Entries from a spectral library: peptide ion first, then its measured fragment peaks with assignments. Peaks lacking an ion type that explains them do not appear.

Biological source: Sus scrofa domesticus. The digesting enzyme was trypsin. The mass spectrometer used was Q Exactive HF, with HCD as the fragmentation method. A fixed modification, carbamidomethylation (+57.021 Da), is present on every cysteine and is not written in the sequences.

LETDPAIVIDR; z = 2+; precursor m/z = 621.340
175.12 -- 38 <y1>
215.14 -- 62 <a2>
243.13 -- 34 <b2>
282.18 -- 12 <internal-PAI>
502.30 -- 15 <y4>
686.42 -- 15 <y6>
783.47 -- 100 <y7>
999.54 -- 32 <y9>
Probability: 0.99